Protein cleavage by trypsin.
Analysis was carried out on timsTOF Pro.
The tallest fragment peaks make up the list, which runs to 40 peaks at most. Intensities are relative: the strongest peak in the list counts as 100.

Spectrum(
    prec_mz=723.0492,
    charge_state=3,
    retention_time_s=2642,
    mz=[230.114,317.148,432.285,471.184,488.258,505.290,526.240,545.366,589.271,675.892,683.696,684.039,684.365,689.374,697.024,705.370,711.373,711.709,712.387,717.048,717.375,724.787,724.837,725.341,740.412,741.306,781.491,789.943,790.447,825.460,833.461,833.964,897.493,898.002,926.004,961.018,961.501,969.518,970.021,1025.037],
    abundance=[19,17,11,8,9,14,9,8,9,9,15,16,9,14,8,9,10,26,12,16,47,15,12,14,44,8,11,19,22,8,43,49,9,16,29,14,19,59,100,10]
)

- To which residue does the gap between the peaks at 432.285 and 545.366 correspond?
  The gap amounts to 113.081; the matching residue is leucine or isoleucine (L/I) at residue mass 113.084.

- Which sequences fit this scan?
  TQSGQSVELDLNNHVLTLAK
Chance of being right: 99%

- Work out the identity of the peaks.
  [(230.114, "b2"), (317.148, "b3"), (432.285, "y4"), (505.290, "y9++"), (545.366, "y5"), (675.892, "y12++"), (717.048, "precursor-H2O+++"), (717.375, "precursor-NH3+++"), (740.412, "y13++"), (781.491, "y7"), (789.943, "y14++"), (790.447, "y14++ iso1"), (833.461, "y15++"), (833.964, "y15++ iso1"), (897.493, "y16++"), (898.002, "y16++ iso1"), (926.004, "y17++"), (961.018, "y18-NH3++"), (969.518, "y18++"), (970.021, "y18++ iso1"), (1025.037, "y19-NH3++")]

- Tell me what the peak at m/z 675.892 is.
  The ion observed at m/z 675.892 is y12++. It represents the last 12 residues (LDLNNHVLTLAK), charge 2+.